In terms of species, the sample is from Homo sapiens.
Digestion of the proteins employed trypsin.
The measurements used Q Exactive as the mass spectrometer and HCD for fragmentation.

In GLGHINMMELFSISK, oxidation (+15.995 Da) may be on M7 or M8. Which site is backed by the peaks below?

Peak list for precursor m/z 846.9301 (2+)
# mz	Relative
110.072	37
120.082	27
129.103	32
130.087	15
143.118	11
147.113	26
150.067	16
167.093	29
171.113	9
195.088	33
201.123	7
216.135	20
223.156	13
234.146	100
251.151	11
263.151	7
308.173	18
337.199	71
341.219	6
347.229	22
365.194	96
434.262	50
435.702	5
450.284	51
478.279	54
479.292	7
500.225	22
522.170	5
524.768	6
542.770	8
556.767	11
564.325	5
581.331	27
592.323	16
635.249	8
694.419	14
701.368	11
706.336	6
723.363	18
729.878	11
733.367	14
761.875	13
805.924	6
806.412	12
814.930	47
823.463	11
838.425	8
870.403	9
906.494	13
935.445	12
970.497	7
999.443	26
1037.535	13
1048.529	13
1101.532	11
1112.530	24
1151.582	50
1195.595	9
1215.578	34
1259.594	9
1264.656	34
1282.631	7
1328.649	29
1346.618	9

The modification resides on M8; written in full, GLGHINMM[Oxidation]ELFSISK. What is seen for b7+ at 723.363 and y8+ at 970.497 fits M8 and does not fit M7.

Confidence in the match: 99%
Annotated peaks: {"immonium H": 110.072, "immonium F": 120.082, "y1-H2O+": 129.103, "y1-NH3+": 130.087, "a2+": 143.118, "y1+": 147.113, "int GH-CO": 167.093, "b2+": 171.113, "int GH": 195.088, "int SI": 201.123, "y2-H2O+": 216.135, "int HI-CO": 223.156, "y2+": 234.146, "int HI": 251.151, "int LGH": 308.173, "a4+": 337.199, "y3+": 347.229, "b4+": 365.194, "y4+": 434.262, "b8++": 435.702, "a5+": 450.284, "b5+": 478.279, "b9++": 500.225, "int NMM[Oxidation]E": 522.170, "b10++": 556.767, "a6+": 564.325, "y5+": 581.331, "b6+": 592.323, "y6+": 694.419, "y12-CH4SO++": 701.368, "b7-NH3+": 706.336, "b7+": 723.363, "y13-CH4SO++": 729.878, "y12++": 733.367, "y13++": 761.875, "precursor-CH4SO++": 814.930, "y7+": 823.463, "b8+": 870.403, "y8-CH4SO+": 906.494, "b9-CH4SO+": 935.445, "y8+": 970.497, "b9+": 999.443, "y9-CH4SO+": 1037.535, "b10-CH4SO+": 1048.529, "y9+": 1101.532, "b10+": 1112.530, "y10-CH4SO+": 1151.582, "b11-CH4SO+": 1195.595, "y10+": 1215.578, "b11+": 1259.594, "y11-CH4SO+": 1264.656, "b12-CH4SO+": 1282.631, "b12+": 1346.618}